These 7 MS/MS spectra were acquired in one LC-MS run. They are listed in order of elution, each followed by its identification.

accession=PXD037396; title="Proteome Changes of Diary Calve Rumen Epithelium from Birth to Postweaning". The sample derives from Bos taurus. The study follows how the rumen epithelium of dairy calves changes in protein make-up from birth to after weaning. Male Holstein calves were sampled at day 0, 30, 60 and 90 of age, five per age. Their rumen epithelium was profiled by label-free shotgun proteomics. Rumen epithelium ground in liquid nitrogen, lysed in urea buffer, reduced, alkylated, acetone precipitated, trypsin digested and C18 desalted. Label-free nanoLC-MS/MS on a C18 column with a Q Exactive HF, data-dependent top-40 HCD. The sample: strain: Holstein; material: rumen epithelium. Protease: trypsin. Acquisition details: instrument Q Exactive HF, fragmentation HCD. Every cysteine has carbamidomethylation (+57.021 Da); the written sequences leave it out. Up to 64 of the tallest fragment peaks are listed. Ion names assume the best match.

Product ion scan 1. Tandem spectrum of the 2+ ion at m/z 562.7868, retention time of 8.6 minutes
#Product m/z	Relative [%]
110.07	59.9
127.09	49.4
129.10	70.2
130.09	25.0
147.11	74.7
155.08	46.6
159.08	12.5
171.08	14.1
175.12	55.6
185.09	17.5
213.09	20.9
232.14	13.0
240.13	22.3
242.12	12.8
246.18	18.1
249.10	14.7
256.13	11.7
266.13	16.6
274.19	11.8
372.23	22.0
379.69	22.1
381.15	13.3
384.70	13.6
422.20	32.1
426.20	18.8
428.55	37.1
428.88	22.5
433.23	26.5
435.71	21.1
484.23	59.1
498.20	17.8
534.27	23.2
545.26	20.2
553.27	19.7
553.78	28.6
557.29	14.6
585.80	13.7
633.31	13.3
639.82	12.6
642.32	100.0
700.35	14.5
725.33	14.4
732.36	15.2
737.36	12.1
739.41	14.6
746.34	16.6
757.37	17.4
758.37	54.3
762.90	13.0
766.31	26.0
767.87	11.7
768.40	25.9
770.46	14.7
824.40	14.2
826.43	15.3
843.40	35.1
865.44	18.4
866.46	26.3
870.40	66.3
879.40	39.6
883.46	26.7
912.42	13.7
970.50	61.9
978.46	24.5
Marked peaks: 147.11 = y1 +K, 246.18 = y2 +V, 739.41 = y6, 826.43 = y7 +S, 883.46 = y8 +G, 970.50 = y9 +S, 534.27 = y10^2+ +P, 155.08 = b2 +GP, 242.12 = b3 +S, 766.31 = b8, 879.40 = b9 +L, 978.46 = b10 +V, 129.10 = y1-18, 130.09 = y1-17, 865.44 = y8-18, 433.23 = y8-18^2+, 127.09 = a2, 553.78 = parent-18^2+, 381.15 = int HQD, 110.07 = imm(H)
Candidate peptides:
  GPSGSHQDLVK: 0.99
Explained intensity: 39% | Source protein: Fatty acid synthase (FASN, Q71SP7) | Observed mass: 1123.559 Da | Residues whose order the peaks leave open: H6-D8

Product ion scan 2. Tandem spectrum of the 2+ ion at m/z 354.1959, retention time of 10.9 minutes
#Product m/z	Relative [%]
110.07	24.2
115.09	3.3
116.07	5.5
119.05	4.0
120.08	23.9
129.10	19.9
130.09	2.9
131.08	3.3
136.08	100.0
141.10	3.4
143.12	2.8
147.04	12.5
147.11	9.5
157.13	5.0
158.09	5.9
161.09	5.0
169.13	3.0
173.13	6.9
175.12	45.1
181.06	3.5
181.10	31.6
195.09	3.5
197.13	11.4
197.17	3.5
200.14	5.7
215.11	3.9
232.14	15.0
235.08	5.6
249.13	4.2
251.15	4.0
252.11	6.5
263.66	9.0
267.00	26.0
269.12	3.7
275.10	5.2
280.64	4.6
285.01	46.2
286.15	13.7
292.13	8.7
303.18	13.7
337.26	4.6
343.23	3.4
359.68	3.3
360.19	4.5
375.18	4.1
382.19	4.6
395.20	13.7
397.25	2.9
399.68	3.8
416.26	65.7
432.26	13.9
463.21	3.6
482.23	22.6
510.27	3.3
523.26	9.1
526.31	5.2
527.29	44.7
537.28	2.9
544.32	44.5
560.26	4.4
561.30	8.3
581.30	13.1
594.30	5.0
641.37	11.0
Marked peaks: 175.12 = y1 +R, 232.14 = y2 +G, 303.18 = y3 +A, 360.19 = y4 +G, 523.26 = y5 +Y, 594.30 = y6 +A, 158.09 = y1-17, 215.11 = y2-17, 286.15 = y3-17, 157.13 = a2, 292.13 = int AYG, 136.08 = imm(Y)
Candidate peptides:
  LAYGAGR: 0.99
Explained intensity: 28% | Source protein: DNA damage inducible 1 homolog 2 (DDI2, G3MYQ6) | Observed mass: 706.377 Da | Residues whose order the peaks leave open: none

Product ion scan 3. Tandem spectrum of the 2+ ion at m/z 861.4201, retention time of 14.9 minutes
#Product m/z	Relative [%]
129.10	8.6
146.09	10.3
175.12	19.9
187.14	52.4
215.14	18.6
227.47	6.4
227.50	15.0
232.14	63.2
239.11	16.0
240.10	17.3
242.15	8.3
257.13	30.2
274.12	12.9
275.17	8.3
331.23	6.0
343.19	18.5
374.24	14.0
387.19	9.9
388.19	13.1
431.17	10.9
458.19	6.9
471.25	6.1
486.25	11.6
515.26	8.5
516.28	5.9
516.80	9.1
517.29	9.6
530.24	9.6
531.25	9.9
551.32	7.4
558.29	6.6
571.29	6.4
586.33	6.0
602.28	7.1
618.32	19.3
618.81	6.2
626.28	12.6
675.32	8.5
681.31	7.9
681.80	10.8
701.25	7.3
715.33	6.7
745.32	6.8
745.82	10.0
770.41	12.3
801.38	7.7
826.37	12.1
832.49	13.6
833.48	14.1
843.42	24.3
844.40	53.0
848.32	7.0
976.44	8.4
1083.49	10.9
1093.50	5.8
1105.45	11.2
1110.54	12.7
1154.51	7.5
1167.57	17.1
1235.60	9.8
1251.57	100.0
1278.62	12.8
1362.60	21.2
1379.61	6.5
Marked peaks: 551.32 = y4, 826.37 = y6 +CD, 1083.49 = y8 +EQ, 1154.51 = y9 +A, 1251.57 = y10 +P, 626.28 = y10^2+, 1379.61 = y11 +Q, 215.14 = b2 +TI, 343.19 = b3 +Q, 471.25 = b4 +Q, 129.10 = y1-18, 1362.60 = y11-17, 681.31 = y11-18^2+, 681.80 = y11-17^2+, 745.82 = y12-17^2+, 715.33 = b12-17^2+, 187.14 = a2, 701.25 = int PAEQCD
Candidate peptides:
  TIQQPAEQCDFKEK: 0.90
Explained intensity: 35% | Observed mass: 1720.826 Da | Residues whose order the peaks leave open: T1-I2, E7-Q8, C9-D10, F11-K14

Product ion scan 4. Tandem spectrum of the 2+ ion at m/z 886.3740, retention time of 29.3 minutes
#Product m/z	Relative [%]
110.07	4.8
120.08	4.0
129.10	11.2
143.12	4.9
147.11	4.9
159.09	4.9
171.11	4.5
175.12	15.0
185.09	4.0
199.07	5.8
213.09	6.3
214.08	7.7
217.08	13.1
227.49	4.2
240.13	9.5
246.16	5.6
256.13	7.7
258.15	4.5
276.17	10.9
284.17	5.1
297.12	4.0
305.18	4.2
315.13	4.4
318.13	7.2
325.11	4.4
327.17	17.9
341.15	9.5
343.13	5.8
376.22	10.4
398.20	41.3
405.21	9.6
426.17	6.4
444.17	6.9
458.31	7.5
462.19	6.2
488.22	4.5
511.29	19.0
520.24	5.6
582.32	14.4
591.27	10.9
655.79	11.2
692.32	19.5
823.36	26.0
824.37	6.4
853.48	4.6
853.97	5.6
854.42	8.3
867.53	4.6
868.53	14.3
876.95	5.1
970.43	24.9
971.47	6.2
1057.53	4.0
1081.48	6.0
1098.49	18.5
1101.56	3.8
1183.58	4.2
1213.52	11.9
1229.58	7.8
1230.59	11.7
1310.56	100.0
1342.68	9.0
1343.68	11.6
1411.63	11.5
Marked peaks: 175.12 = y1 +R, 276.17 = y2 +T, 405.21 = y3 +E, 520.24 = y4 +D, 591.27 = y5 +A, 692.32 = y6 +T, 823.36 = y7 +M, 970.43 = y8 +F, 1098.49 = y9 +Q, 1213.52 = y10 +D, 1310.56 = y11 +P, 655.79 = y11^2+, 1411.63 = y12 +T, 462.19 = b5, 1081.48 = y9-17, 214.08 = b3-18, 343.13 = b4-18, 444.17 = b5-18, 185.09 = int PD-28, 199.07 = int SE-18, 213.09 = int PD, 217.08 = int SE, 318.13 = int SET, 341.15 = int PDQ, 120.08 = imm(F)
Candidate peptides:
  GSSETPDQFMTADETR: 0.99
Explained intensity: 53% | Source protein: CD44 antigen (CD44, Q29423) | Observed mass: 1770.733 Da | Residues whose order the peaks leave open: G1-E4

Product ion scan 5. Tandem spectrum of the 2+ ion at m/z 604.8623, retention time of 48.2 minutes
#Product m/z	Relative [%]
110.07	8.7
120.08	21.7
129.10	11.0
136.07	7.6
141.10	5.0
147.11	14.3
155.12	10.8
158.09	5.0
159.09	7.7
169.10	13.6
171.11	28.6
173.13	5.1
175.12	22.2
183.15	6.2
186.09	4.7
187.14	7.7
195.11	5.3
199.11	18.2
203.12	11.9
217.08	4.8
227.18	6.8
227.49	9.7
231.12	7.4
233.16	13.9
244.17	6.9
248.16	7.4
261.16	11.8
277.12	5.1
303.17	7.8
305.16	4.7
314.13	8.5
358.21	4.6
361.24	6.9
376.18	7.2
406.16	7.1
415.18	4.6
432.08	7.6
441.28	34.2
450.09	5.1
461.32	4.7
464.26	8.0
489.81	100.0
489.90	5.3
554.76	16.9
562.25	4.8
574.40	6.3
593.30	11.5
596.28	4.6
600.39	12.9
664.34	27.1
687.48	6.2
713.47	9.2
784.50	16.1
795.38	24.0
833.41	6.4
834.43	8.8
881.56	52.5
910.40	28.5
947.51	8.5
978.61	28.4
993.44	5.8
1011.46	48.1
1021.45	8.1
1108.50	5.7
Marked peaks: 175.12 = y1 +R, 600.39 = y5, 713.47 = y6 +L, 784.50 = y7 +A, 881.56 = y8 +P, 441.28 = y8^2+, 978.61 = y9 +P, 489.81 = y9^2+, 231.12 = b2 +VM, 158.09 = y1-17, 203.12 = a2
Candidate peptides:
  VMPPALALQLR: 0.99
Explained intensity: 35% | Source protein: Sushi repeat containing protein X-linked (SRPX, A0ABI0P205) | Observed mass: 1207.710 Da | Residues whose order the peaks leave open: V1-M2, A7-L10

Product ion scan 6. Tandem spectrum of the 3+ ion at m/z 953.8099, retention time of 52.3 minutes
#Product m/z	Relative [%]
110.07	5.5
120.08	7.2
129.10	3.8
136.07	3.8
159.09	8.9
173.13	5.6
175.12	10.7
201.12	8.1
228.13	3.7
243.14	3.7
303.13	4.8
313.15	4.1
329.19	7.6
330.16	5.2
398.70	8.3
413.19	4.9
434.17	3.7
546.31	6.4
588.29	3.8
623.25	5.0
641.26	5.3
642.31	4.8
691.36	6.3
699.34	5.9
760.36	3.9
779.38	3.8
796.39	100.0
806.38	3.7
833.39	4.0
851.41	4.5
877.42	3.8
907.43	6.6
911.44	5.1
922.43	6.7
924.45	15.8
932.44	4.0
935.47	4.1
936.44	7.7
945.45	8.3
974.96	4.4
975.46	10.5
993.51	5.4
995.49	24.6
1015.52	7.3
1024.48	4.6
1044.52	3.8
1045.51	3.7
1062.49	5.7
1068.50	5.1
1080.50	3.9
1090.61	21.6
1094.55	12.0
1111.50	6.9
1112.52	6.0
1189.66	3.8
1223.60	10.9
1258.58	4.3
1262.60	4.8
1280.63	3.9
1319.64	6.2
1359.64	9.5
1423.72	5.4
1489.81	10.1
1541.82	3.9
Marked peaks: 175.12 = y1 +R, 329.19 = y3 +GP, 642.31 = y6 +PSE, 699.34 = y7 +G, 796.39 = y8 +P, 398.70 = y8^2+, 924.45 = y9 +Q, 995.49 = y10 +A, 1094.55 = y11 +V, 1223.60 = y12 +E, 1423.72 = y14 +SL, 641.26 = b6, 851.41 = b8 +PL, 922.43 = b9 +A, 1080.50 = b11 +AS, 1280.63 = b13 +IS, 313.15 = y6-17^2+, 779.38 = y8-17, 907.43 = y9-17, 623.25 = b6-18, 833.39 = b8-18, 975.46 = b10-18, 1062.49 = b11-18, 1262.60 = b13-18, 1319.64 = b14-18, 173.13 = int SI-28, 201.12 = int SI, 243.14 = int LE, 120.08 = imm(F)
Candidate peptides:
  ATFSSM[Oxidation]PLAASISGVSLEVAQPGPSEGPR: 0.99
Explained intensity: 60% | Source protein: Basement membrane-specific heparan sulfate proteoglycan core protein (HSPG2, A0AAA9TDR0) | Observed mass: 2858.408 Da | Residues whose order the peaks leave open: A1-M6, P7-L8, A10-S11, I12-S13, G14-V15, S16-L17, P24-E26, G27-P28

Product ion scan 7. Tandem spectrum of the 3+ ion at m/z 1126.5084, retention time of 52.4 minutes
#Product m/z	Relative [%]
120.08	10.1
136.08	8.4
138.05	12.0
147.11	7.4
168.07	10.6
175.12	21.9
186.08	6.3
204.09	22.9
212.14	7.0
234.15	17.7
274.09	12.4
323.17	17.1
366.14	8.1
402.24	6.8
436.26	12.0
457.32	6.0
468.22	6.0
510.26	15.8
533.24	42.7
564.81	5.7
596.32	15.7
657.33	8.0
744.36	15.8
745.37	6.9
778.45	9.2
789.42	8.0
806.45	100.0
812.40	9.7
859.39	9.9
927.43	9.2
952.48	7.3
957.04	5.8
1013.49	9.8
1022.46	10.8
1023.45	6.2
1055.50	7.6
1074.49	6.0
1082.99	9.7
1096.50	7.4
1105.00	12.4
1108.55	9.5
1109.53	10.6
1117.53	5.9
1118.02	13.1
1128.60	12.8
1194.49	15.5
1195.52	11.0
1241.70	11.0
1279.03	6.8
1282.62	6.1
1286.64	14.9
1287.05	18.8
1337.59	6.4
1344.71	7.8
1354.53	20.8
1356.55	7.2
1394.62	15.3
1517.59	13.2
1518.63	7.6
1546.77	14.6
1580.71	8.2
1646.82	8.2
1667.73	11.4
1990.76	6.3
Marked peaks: 147.11 = y1 +K, 234.15 = y2 +S, 510.26 = y4 +FE, 657.33 = y5 +F, 744.36 = y6 +S, 859.39 = y7 +D, 1022.46 = y8 +Y, 1194.49 = y10 +GD, 1354.53 = y11 +C, 1517.59 = y12 +Y, 596.32 = b6, 806.45 = b8 +PL, 1128.60 = b11 +PPQ, 564.81 = b11^2+, 1241.70 = b12 +I, 789.42 = b8-17, 778.45 = a8, 323.17 = int PPQ, 436.26 = int LPPQ, 468.22 = int PAQGN, 120.08 = imm(F), 136.08 = imm(Y)
Candidate peptides:
  KPAQGNPLPPQIFNDDQYCGDYDSFFESK: 0.99
Explained intensity: 44% | Source protein: SH3 domain-binding glutamic acid-rich-like protein 2 (SH3BGRL2, A4IFC4) | Observed mass: 3376.503 Da | Residues whose order the peaks leave open: K1-N6, P7-L8, P9-Q11, F13-Q17, G20-D21, F26-E27